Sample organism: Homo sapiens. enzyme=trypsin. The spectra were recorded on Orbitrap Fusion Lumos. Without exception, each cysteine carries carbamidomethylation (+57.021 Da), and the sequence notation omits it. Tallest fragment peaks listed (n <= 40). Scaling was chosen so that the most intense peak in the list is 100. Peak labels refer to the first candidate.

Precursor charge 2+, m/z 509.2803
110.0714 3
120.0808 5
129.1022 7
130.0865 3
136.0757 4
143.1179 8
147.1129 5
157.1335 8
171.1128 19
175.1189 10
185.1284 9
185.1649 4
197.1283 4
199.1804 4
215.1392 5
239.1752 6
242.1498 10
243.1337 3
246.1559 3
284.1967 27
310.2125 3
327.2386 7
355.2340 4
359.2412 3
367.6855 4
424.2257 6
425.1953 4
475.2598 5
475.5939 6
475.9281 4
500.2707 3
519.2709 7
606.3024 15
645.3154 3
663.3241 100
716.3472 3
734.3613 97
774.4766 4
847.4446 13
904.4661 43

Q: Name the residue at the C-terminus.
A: Arginine, written R.

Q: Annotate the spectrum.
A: 175.1189 = y1, 246.1559 = y2, 359.2412 = y3, 519.2709 = y4, 606.3024 = y5, 663.3241 = y6, 734.3613 = y7, 367.6855 = y7(2+), 847.4446 = y8, 424.2257 = y8(2+), 904.4661 = y9, 171.1128 = b2, 284.1967 = b3, 355.2340 = b4, 645.3154 = y6-H2O, 716.3472 = y7-H2O, 143.1179 = a2, 327.2386 = a4, 500.2707 = p-H2O(2+), 157.1335 = internal LA-CO, 185.1284 = internal LA, 242.1498 = internal GLA

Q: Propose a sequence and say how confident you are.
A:
  LGLAGSCLAR: high

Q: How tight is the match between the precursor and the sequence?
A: From the calculated m/z, 509.2791, an error of +2.3 ppm follows.

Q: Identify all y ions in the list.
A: y1, y2, y3, y4, y5, y6, y7, y8 and y9.